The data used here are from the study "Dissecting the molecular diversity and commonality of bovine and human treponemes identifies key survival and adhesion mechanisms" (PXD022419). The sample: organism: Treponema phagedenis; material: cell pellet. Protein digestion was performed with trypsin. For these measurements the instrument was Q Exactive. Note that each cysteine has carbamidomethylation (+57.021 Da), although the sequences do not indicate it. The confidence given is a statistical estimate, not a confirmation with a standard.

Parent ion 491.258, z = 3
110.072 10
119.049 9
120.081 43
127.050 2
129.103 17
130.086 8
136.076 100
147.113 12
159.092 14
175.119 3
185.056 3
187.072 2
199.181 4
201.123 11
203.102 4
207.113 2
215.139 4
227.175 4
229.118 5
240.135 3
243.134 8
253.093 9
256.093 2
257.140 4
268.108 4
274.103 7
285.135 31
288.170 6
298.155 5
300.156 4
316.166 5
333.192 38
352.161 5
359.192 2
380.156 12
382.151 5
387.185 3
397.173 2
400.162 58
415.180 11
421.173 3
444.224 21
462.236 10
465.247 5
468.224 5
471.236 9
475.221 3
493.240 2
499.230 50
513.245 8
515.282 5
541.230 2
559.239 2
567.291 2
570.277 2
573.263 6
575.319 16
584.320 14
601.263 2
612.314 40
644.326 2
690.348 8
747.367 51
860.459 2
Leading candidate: FHDVLLGDIEWK - 99%
Modified residues: none
Elemental formula: C70H102N16O19
Monoisotopic mass: 1470.7507 Da
Share of listed intensity explained: 71%
Cleavages seen: 10 of 11
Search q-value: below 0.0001
Peak assignments: 400.162 is b3 | 747.367 is y6 | 499.230 is b4 | 120.081 is immonium F | 612.314 is b5 | 333.192 is y2 | 285.135 is b2 | 444.224 is y3-H2O | 129.103 is y1-H2O | 575.319 is y4 | 159.092 is immonium W | 584.320 is a5 | 147.113 is y1 | 201.123 is int(DI-CO) | 415.180 is int(GDIE) | 110.072 is immonium H | 462.236 is y3 | 471.236 is a4 | 253.093 is int(HD) | 690.348 is y5 | 130.086 is y1-NH3 | 243.134 is int(IE) | 352.161 is int(HDV) | 382.151 is b3-H2O | 465.247 is int(HDVL) | 229.118 is int(DI) | 316.166 is y2-NH3 | 227.175 is int(LL) | 199.181 is int(LL-CO) | 257.140 is a2 | 215.139 is int(IE-CO) | 860.459 is y7